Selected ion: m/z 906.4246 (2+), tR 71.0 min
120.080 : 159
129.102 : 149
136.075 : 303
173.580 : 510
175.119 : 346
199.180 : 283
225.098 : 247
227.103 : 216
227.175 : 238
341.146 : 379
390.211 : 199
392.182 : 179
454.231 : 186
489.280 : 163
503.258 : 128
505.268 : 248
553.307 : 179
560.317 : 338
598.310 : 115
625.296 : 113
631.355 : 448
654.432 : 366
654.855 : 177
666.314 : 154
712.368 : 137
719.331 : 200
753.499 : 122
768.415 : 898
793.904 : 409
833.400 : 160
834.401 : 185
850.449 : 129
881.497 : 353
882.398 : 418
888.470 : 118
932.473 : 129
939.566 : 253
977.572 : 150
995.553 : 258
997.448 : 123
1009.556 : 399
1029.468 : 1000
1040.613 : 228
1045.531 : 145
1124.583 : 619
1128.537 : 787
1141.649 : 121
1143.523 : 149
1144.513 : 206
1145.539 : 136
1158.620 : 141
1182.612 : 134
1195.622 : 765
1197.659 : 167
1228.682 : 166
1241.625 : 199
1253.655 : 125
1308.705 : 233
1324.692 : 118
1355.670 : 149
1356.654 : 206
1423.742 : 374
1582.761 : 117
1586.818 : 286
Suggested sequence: ETPENLVFYSENVDR
How sure: 99%
Chemical formula: C79H118N20O29; Organism: Mus musculus
Assigned peaks: 175.119 is y1 | 503.258 is y4 | 719.331 is y6 | 882.398 is y7 | 1029.468 is y8 | 1128.537 is y9 | 1241.625 is y10 | 1355.670 is y11 | 833.400 is y14-NH3^2+ | 666.314 is b6-H2O | 341.146 is int PEN | 454.231 is int PENL | 120.080 is imm(F) | 136.075 is imm(Y)

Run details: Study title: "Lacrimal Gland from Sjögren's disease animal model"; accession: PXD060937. organism=Mus musculus. Sample details: material: lacrimal gland; strain: BALB/c; health: healthy control; time: 38 weeks of age; extract: urea lysate, S-Trap tryptic digest. Digest: trypsin. Fragmentation by HCD; spectra measured on Orbitrap Fusion ETD.